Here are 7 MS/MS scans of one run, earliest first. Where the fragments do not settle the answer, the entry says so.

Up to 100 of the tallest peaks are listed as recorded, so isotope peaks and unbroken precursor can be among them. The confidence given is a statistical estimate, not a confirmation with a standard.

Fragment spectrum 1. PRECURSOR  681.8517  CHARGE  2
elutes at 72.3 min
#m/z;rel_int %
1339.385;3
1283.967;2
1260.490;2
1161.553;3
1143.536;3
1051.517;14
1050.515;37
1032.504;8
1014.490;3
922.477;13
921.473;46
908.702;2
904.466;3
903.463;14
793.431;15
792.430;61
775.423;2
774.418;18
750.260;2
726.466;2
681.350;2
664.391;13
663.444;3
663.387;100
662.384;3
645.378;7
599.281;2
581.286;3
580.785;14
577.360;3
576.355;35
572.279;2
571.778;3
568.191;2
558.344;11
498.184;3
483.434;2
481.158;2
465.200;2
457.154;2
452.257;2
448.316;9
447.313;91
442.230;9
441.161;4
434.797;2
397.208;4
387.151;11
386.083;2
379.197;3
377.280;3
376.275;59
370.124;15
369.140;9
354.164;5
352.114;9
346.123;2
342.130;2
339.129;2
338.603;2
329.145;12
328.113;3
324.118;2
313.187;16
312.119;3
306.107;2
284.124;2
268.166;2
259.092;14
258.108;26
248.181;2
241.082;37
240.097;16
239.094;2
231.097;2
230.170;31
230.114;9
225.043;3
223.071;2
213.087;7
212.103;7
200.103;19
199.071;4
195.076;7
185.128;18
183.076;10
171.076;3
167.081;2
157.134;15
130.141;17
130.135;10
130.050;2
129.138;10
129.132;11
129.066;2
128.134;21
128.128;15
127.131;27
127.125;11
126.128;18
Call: LAQEEESEAK(tmt) [0.99]
Formula: C54[13C]4H96N13[15N]O23 | Backbone bonds with an ion: 8 of 9 | Protein: Pescadillo homolog (PES1, O00541) | Location: 524-533
What each peak is: 376.275 (y1) | 447.313 (y2) | 576.355 (y3) | 663.387 (y4) | 792.430 (y5) | 921.473 (y6) | 1050.515 (y7) | 185.128 (b2) | 313.187 (b3) | 442.230 (b4) | 558.344 (y3-H2O) | 645.378 (y4-H2O) | 774.418 (y5-H2O) | 903.463 (y6-H2O) | 1032.504 (y7-H2O) | 1161.553 (y8-NH3) | 580.785 (y8-H2O 2+) | 157.134 (a2) | 200.103 (internal AQ) | 230.114 (internal QE-CO) | 231.097 (internal EE-CO) | 240.097 (internal QE-H2O) | 241.082 (internal EE-H2O) | 258.108 (internal QE) | 259.092 (internal EE) | 328.113 (internal EES-H2O) | 329.145 (internal AQE) | 346.123 (internal EES) | 369.140 (internal QEE-H2O) | 387.151 (internal QEE) | 230.170 (tag ion) | 126.128 (reporter) | 127.125 (reporter) | 127.131 (reporter) | 128.128 (reporter) | 128.134 (reporter) | 129.132 (reporter) | 129.138 (reporter) | 130.135 (reporter) | 130.141 (reporter) | 377.280 (y1 13C) | 448.316 (y2 13C) | 577.360 (y3 13C) | 581.286 (y8-H2O 2+ 13C) | 664.391 (y4 13C) | 775.423 (y5-H2O 13C) | 793.431 (y5 13C) | 904.466 (y6-H2O 13C) | 922.477 (y6 13C) | 1051.517 (y7 13C)

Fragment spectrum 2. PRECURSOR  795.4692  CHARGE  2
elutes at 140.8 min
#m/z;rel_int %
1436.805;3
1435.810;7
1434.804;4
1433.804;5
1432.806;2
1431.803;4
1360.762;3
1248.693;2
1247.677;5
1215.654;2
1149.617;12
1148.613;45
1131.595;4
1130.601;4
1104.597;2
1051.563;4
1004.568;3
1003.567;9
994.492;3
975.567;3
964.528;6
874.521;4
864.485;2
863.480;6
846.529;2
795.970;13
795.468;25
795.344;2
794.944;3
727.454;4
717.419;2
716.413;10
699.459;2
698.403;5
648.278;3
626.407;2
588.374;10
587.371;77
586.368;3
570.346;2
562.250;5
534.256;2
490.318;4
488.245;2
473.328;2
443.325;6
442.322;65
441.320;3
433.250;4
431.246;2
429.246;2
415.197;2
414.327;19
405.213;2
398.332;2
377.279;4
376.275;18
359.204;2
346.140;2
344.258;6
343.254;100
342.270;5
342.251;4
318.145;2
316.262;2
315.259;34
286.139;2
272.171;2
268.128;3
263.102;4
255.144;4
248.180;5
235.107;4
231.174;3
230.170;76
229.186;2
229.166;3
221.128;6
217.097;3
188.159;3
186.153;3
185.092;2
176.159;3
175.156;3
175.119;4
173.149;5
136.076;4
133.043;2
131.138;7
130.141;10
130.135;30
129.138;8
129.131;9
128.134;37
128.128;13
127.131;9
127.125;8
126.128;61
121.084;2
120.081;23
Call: (tmt)-LVPSTFEPNK(tmt) [0.99]
Formula: C68[13C]8H122N14[15N]2O20 | Backbone bonds with an ion: 9 of 9 | Protein: Calpain-2 catalytic subunit (CAPN2, P17655) | Location: 484-493
What each peak is: 376.275 (y1) | 490.318 (y2) | 587.371 (y3) | 716.413 (y4) | 863.480 (y5) | 964.528 (y6) | 1051.563 (y7) | 1148.613 (y8) | 1247.677 (y9) | 343.254 (b1) | 442.322 (b2) | 626.407 (b4) | 727.454 (b5) | 874.521 (b6) | 1003.567 (b7) | 570.346 (y3-NH3) | 698.403 (y4-H2O) | 1130.601 (y8-H2O) | 315.259 (a1) | 414.327 (a2) | 699.459 (a5) | 846.529 (a6) | 975.567 (a7) | 795.468 (precursor 2+) | 185.092 (internal PS) | 268.128 (internal PST-H2O) | 286.139 (internal PST) | 562.250 (internal PSTFE) | 120.081 (Imm-F) | 230.170 (tag ion) | 126.128 (reporter) | 127.125 (reporter) | 127.131 (reporter) | 128.128 (reporter) | 128.134 (reporter) | 129.131 (reporter) | 129.138 (reporter) | 130.135 (reporter) | 130.141 (reporter) | 131.138 (reporter) | 121.084 (Imm-F 13C) | 231.174 (tag ion 13C) | 316.262 (a1 13C) | 344.258 (b1 13C) | 377.279 (y1 13C) | 443.325 (b2 13C) | 588.374 (y3 13C) | 717.419 (y4 13C) | 795.970 (precursor 2+ 13C) | 864.485 (y5 13C) | 1004.568 (b7 13C) | 1149.617 (y8 13C)

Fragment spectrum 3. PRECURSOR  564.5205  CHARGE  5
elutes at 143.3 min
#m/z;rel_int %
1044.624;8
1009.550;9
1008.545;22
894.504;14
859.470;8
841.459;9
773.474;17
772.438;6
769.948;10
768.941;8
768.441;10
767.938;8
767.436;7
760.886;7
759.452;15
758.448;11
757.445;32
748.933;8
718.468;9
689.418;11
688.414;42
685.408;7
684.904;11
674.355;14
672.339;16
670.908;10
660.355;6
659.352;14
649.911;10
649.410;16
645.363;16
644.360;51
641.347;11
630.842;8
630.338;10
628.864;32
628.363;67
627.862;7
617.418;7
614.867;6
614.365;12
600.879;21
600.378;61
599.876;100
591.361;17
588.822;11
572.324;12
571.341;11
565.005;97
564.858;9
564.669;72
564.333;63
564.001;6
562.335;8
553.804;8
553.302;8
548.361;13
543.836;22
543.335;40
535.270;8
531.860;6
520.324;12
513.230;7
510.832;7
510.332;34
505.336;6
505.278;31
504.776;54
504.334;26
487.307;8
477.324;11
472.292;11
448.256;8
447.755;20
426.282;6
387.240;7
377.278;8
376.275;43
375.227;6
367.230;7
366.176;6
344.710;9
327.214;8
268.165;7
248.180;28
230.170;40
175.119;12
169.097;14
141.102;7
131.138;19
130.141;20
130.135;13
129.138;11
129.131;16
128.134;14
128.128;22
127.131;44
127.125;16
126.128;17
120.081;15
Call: (tmt)-WIDIHNPATNEVIGRVPQATK(tmt) picked at isotope +1 [0.99]
Formula: C121[13C]8H207N33[15N]2O35 | Backbone bonds with an ion: 13 of 20 | Protein: Methylmalonate-semialdehyde/malonate-semialdehyde dehydrogenase [acylating], mitochondrial (ALDH6A1, Q02252) | Location: 56-76
What each peak is: 376.275 (y1) | 477.324 (y2) | 548.361 (y3) | 773.474 (y5) | 387.240 (y5 2+) | 543.335 (y8 2+) | 599.876 (y9 2+) | 649.410 (y10 2+) | 644.360 (b3) | 757.445 (b4) | 894.504 (b5) | 447.755 (b5 2+) | 1008.545 (b6) | 504.776 (b6 2+) | 553.302 (b7 2+) | 588.822 (b8 2+) | 760.886 (b11 2+) | 591.361 (y9-NH3 2+) | 630.338 (b9-H2O 2+) | 141.102 (internal PA-CO) | 169.097 (internal PA) | 327.214 (internal IGR) | 366.176 (internal DIH) | 426.282 (internal VIGR) | 513.230 (internal PATNE) | 230.170 (tag ion) | 126.128 (reporter) | 127.125 (reporter) | 127.131 (reporter) | 128.128 (reporter) | 128.134 (reporter) | 129.131 (reporter) | 129.138 (reporter) | 130.135 (reporter) | 130.141 (reporter) | 131.138 (reporter) | 377.278 (y1 13C) | 448.256 (b5 2+ 13C) | 505.278 (b6 2+ 13C) | 543.836 (y8 2+ 13C) | 553.804 (b7 2+ 13C) | 600.378 (y9 2+ 13C) | 600.879 (y9 2+ 13C2) | 630.842 (b9-H2O 2+ 13C) | 645.363 (b3 13C) | 649.911 (y10 2+ 13C) | 758.448 (b4 13C) | 1009.550 (b6 13C)

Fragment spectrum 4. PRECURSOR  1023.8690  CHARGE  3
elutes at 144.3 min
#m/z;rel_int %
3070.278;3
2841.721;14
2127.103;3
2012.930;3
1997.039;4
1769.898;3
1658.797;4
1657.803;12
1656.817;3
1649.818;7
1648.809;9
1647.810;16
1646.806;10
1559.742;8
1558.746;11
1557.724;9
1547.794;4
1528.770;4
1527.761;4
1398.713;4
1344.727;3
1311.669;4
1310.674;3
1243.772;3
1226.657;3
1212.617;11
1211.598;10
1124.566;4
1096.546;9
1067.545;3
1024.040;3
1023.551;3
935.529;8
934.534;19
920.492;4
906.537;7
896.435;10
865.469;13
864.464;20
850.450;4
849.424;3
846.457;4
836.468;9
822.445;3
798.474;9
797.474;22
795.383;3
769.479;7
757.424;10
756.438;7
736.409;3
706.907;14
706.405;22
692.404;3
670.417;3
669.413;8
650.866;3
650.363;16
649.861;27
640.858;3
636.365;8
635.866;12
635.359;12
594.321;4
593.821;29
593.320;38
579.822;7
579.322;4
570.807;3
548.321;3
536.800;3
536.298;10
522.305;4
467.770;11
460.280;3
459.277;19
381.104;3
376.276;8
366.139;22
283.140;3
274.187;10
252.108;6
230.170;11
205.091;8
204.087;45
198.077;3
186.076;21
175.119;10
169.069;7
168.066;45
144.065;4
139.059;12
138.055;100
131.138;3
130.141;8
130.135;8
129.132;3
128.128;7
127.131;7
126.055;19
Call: (tmt)-TQPLQHHNLLVC(cam)SVSGFYPGSIEVR picked at isotope +2 [0.99]
Formula: C134[13C]4H216N37[15N]O39S | Backbone bonds with an ion: 17 of 24
What each peak is: 175.119 (y1) | 274.187 (y2) | 757.424 (y7) | 920.492 (y8) | 1067.545 (y9) | 1124.566 (y10) | 1211.598 (y11) | 1310.674 (y12) | 1557.724 (y14) | 1656.817 (y15) | 1769.898 (y16) | 1997.039 (y18) | 459.277 (b2) | 669.413 (b4) | 797.474 (b5) | 934.534 (b6) | 467.770 (b6 2+) | 536.298 (b7 2+) | 593.320 (b8 2+) | 649.861 (b9 2+) | 706.405 (b10 2+) | 640.858 (b9-H2O 2+) | 769.479 (a5) | 906.537 (a6) | 230.170 (tag ion) | 127.131 (reporter) | 128.128 (reporter) | 129.132 (reporter) | 130.135 (reporter) | 130.141 (reporter) | 131.138 (reporter) | 460.280 (b2 13C) | 536.800 (b7 2+ 13C) | 593.821 (b8 2+ 13C) | 594.321 (b8 2+ 13C2) | 650.363 (b9 2+ 13C) | 650.866 (b9 2+ 13C2) | 670.417 (b4 13C) | 706.907 (b10 2+ 13C) | 798.474 (b5 13C) | 935.529 (b6 13C) | 1311.669 (y12 13C)

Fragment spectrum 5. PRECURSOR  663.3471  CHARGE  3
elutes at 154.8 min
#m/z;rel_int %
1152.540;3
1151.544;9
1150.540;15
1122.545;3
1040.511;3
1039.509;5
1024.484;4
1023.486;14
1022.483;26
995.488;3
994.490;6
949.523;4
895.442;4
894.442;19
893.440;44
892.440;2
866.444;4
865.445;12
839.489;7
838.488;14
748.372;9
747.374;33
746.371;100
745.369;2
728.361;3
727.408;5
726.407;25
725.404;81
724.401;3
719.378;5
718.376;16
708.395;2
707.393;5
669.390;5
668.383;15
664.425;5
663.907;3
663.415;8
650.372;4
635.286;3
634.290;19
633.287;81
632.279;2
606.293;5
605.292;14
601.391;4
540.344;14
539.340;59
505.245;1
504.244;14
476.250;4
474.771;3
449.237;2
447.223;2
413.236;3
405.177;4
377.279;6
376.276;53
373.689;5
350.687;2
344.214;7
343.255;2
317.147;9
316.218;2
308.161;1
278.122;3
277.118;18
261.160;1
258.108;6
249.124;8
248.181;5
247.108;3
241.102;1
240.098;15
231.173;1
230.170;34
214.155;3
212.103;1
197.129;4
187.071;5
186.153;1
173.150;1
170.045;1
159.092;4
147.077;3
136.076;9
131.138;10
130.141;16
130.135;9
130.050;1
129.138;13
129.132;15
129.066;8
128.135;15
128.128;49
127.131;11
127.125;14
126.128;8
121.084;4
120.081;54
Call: (tmt)-NC(cam)ELFEQLGEYK(tmt) [0.99]
Formula: C83[13C]8H140N18[15N]2O27S | Backbone bonds with an ion: 11 of 11 | Protein: Albumin (ALB, P02768) | Location: 415-426
What each peak is: 376.276 (y1) | 539.340 (y2) | 668.383 (y3) | 725.404 (y4) | 838.488 (y5) | 344.214 (b1) | 504.244 (b2) | 633.287 (b3) | 746.371 (b4) | 893.440 (b5) | 1022.483 (b6) | 1150.540 (b7) | 650.372 (y3-H2O) | 707.393 (y4-H2O) | 949.523 (y6-NH3) | 474.771 (y6-H2O 2+) | 728.361 (b4-H2O) | 316.218 (a1) | 476.250 (a2) | 605.292 (a3) | 718.376 (a4) | 865.445 (a5) | 994.490 (a6) | 1122.545 (a7) | 187.071 (internal GE) | 240.098 (internal EQ-H2O) | 249.124 (internal FE-CO) | 258.108 (internal EQ) | 261.160 (internal LF) | 277.118 (internal FE) | 405.177 (internal FEQ) | 120.081 (Imm-F) | 136.076 (Imm-Y) | 230.170 (tag ion) | 126.128 (reporter) | 127.125 (reporter) | 127.131 (reporter) | 128.128 (reporter) | 128.135 (reporter) | 129.132 (reporter) | 129.138 (reporter) | 130.135 (reporter) | 130.141 (reporter) | 131.138 (reporter) | 121.084 (Imm-F 13C) | 231.173 (tag ion 13C) | 241.102 (internal EQ-H2O 13C) | 278.122 (internal FE 13C) | 377.279 (y1 13C) | 505.245 (b2 13C) | 540.344 (y2 13C) | 606.293 (a3 13C) | 634.290 (b3 13C) | 669.390 (y3 13C) | 708.395 (y4-H2O 13C) | 719.378 (a4 13C) | 726.407 (y4 13C) | 727.408 (y4 13C2) | 747.374 (b4 13C) | 748.372 (b4 13C2) | 839.489 (y5 13C) | 866.444 (a5 13C) | 894.442 (b5 13C) | 895.442 (b5 13C2) | 995.488 (a6 13C) | 1023.486 (b6 13C) | 1024.484 (b6 13C2) | 1151.544 (b7 13C) | 1152.540 (b7 13C2)

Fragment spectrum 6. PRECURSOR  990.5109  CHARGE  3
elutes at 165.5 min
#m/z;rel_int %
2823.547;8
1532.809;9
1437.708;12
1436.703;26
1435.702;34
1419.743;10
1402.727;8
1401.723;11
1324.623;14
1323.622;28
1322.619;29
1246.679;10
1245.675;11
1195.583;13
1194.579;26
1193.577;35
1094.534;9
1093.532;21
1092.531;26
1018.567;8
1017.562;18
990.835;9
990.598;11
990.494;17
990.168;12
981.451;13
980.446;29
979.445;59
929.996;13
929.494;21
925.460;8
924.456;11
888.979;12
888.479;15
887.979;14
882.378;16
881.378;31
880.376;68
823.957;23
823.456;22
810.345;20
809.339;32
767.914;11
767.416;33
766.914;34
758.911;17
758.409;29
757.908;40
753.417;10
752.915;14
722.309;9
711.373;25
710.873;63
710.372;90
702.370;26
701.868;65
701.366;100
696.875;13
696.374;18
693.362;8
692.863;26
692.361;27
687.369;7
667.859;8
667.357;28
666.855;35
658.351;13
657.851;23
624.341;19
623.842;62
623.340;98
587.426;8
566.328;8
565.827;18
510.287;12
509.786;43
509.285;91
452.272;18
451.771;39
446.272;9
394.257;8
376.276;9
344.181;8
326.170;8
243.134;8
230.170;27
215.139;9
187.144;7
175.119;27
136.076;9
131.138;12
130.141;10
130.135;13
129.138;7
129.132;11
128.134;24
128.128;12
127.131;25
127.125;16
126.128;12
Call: (tmt)-K(tmt)AEDDIDSSILETLVASC(cam)C(cam)NLR picked at isotope +2 [0.99]
Formula: C118[13C]8H213N31[15N]2O44S2 | Backbone bonds with an ion: 17 of 21 | Protein: F-box/LRR-repeat protein 18 (FBXL18, Q96ME1) | Location: 365-386
What each peak is: 175.119 (y1) | 722.309 (y5) | 809.339 (y6) | 880.376 (y7) | 979.445 (y8) | 1092.531 (y9) | 1193.577 (y10) | 1322.619 (y11) | 1435.702 (y12) | 587.426 (b1) | 394.257 (b3 2+) | 451.771 (b4 2+) | 1017.562 (b5) | 509.285 (b5 2+) | 565.827 (b6 2+) | 1245.675 (b7) | 623.340 (b7 2+) | 666.855 (b8 2+) | 1419.743 (b9) | 710.372 (b9 2+) | 1532.809 (b10) | 766.914 (b10 2+) | 823.456 (b11 2+) | 887.979 (b12 2+) | 657.851 (b8-H2O 2+) | 1401.723 (b9-H2O) | 701.366 (b9-H2O 2+) | 757.908 (b10-H2O 2+) | 929.494 (b13-H2O 2+) | 187.144 (internal TL-CO) | 215.139 (internal TL) | 243.134 (internal LE) | 326.170 (internal LET-H2O) | 344.181 (internal LET) | 230.170 (tag ion) | 126.128 (reporter) | 127.125 (reporter) | 127.131 (reporter) | 128.128 (reporter) | 128.134 (reporter) | 129.132 (reporter) | 129.138 (reporter) | 130.135 (reporter) | 130.141 (reporter) | 131.138 (reporter) | 452.272 (b4 2+ 13C) | 509.786 (b5 2+ 13C) | 510.287 (b5 2+ 13C2) | 566.328 (b6 2+ 13C) | 623.842 (b7 2+ 13C) | 624.341 (b7 2+ 13C2) | 658.351 (b8-H2O 2+ 13C) | 667.357 (b8 2+ 13C) | 667.859 (b8 2+ 13C2) | 701.868 (b9-H2O 2+ 13C) | 702.370 (b9-H2O 2+ 13C2) | 710.873 (b9 2+ 13C) | 711.373 (b9 2+ 13C2) | 758.409 (b10-H2O 2+ 13C) | 758.911 (b10-H2O 2+ 13C2) | 767.416 (b10 2+ 13C) | 767.914 (b10 2+ 13C2) | 810.345 (y6 13C) | 823.957 (b11 2+ 13C) | 881.378 (y7 13C) | 882.378 (y7 13C2) | 888.479 (b12 2+ 13C) | 888.979 (b12 2+ 13C2) | 929.996 (b13-H2O 2+ 13C) | 980.446 (y8 13C) | 981.451 (y8 13C2) | 1018.567 (b5 13C) | 1093.532 (y9 13C) | 1094.534 (y9 13C2) | 1194.579 (y10 13C) | 1195.583 (y10 13C2) | 1246.679 (b7 13C) | 1323.622 (y11 13C) | 1324.623 (y11 13C2) | 1402.727 (b9-H2O 13C) | 1436.703 (y12 13C) | 1437.708 (y12 13C2)

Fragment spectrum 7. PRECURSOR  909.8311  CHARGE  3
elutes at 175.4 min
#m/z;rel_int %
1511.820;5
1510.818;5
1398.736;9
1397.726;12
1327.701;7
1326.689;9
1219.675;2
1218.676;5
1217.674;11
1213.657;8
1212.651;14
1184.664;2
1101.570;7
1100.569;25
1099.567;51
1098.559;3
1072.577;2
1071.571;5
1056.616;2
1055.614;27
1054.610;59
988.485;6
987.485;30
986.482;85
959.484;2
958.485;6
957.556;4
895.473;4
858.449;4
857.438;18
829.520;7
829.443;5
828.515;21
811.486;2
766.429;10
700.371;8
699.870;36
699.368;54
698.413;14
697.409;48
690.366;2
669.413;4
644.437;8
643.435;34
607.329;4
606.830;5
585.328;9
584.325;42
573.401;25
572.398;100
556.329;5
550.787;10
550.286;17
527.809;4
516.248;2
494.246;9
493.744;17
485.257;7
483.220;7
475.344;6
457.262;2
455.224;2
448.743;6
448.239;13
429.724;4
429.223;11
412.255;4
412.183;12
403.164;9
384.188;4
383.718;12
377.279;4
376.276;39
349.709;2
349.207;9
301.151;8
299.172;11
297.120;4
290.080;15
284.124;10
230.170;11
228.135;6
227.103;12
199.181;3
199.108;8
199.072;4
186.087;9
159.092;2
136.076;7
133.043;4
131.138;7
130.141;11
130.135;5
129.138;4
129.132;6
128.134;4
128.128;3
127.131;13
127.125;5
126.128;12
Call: (tmt)-D(-h2o)GTVLC(cam)ELINALYPEGQAPVK(tmt) [0.80] / (tmt)-DGT(-h2o)VLC(cam)ELINALYPEGQAPVK(tmt) [0.10]
The site of the modification is ambiguous.
Protein: Transgelin-2 (TAGLN2, P37802) | Location: 58-78
What each peak is (best match): 376.276 (y1) | 475.344 (y2) | 572.398 (y3) | 643.435 (y4) | 828.515 (y6) | 957.556 (y7) | 1054.610 (y8) | 527.809 (y8 2+) | 1217.674 (y9) | 485.257 (b3) | 584.325 (b4) | 697.409 (b5) | 857.438 (b6) | 986.482 (b7) | 1099.567 (b8) | 1212.651 (b9) | 1326.689 (b10) | 1397.726 (b11) | 1510.818 (b12) | 811.486 (y6-NH3) | 457.262 (a3) | 556.329 (a4) | 669.413 (a5) | 829.443 (a6) | 958.485 (a7) | 1071.571 (a8) | 1184.664 (a9) | 186.087 (internal NA) | 199.108 (internal PE-CO) | 227.103 (internal PE) | 228.135 (internal IN) | 284.124 (internal PEG) | 290.080 (internal C(cam)E) | 299.172 (internal INA) | 403.164 (internal LC(cam)E) | 412.183 (internal PEGQ) | 412.255 (internal LINA) | 483.220 (internal PEGQA) | 516.248 (internal LC(cam)EL) | 133.043 (Imm-C(cam)) | 136.076 (Imm-Y) | 230.170 (tag ion) | 126.128 (reporter) | 127.125 (reporter) | 127.131 (reporter) | 128.128 (reporter) | 128.134 (reporter) | 129.132 (reporter) | 129.138 (reporter) | 130.135 (reporter) | 130.141 (reporter) | 131.138 (reporter) | 377.279 (y1 13C) | 573.401 (y3 13C) | 585.328 (b4 13C) | 644.437 (y4 13C) | 698.413 (b5 13C) | 829.520 (y6 13C) | 858.449 (b6 13C) | 959.484 (a7 13C) | 987.485 (b7 13C) | 988.485 (b7 13C2) | 1055.614 (y8 13C) | 1056.616 (y8 13C2) | 1072.577 (a8 13C) | 1100.569 (b8 13C) | 1101.570 (b8 13C2) | 1213.657 (b9 13C) | 1218.676 (y9 13C) | 1219.675 (y9 13C2) | 1327.701 (b10 13C) | 1398.736 (b11 13C) | 1511.820 (b12 13C)

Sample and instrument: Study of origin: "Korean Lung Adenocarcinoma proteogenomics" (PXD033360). Sample from Homo sapiens. Experimental condition: material: lung tissue; clinical group: never-smoker lung adenocarcinoma without EGFR or ALK alteration; extract: tryptic peptides, high-pH reversed-phase fraction, global proteome; fraction: 10. Proteins were subjected to digestion with trypsin. Setup: Q Exactive, HCD.